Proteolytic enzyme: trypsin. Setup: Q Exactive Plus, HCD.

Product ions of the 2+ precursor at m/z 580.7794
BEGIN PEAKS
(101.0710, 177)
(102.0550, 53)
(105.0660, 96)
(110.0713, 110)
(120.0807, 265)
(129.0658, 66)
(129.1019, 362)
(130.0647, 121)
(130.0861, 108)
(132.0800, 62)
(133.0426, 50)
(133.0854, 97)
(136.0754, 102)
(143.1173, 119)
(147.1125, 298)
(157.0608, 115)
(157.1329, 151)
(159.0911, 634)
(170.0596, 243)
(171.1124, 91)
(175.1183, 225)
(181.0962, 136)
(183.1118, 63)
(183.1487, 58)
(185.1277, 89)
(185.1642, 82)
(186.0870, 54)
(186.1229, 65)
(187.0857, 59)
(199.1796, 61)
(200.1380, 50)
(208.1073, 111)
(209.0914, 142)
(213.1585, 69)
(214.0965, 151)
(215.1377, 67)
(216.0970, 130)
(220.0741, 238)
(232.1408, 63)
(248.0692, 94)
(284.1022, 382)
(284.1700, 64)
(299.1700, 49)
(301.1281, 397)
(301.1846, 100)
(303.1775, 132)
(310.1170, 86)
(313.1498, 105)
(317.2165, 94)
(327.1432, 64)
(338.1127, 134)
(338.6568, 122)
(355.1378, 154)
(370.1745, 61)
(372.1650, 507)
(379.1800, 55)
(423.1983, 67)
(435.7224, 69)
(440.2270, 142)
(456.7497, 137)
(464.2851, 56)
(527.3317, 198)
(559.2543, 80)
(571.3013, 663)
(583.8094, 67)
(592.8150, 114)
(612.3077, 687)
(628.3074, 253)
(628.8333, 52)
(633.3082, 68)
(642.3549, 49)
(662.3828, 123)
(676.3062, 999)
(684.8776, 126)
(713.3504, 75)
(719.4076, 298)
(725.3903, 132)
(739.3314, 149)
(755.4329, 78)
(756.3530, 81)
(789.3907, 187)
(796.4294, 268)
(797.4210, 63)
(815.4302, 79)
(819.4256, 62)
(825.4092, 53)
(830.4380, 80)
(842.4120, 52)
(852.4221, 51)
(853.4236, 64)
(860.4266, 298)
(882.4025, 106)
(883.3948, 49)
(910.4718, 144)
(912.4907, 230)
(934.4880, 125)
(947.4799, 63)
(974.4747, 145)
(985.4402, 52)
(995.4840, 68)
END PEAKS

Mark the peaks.
| m/z | ion |
|---|---|
| 101.07 | immonium Q |
| 102.06 | immonium E |
| 159.09 | immonium W |
| 175.12 | y1+ |
| 284.10 | b2-NH3+ |
| 299.17 | internal-NAL |
| 301.13 | b2+ |
| 303.18 | y2+ |
| 338.66 | y5++ |
| 355.14 | b3-NH3+ |
| 372.17 | b3+ |
| 612.31 | y5-CH4SO+ |
| 676.31 | y5+ |
| 725.39 | y6-CH4SO+ |
| 789.39 | y6+ |
| 796.43 | y7-CH4SO+ |
| 842.41 | y7-H2O+ |
| 860.43 | y7+ |
| 910.47 | y8-CH4SO+ |
| 974.47 | y8+ |

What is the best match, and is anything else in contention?
WNALPM(ox)EQR
Estimated confidence: confident
Likely interfering peptide: QPSQGPTFGIK, charge 2, m/z 580.31; its peaks: y1+ 147.11, b3+ 313.15, y3+ 317.22, y4+ 464.29, y6+ 662.38, y7+ 719.41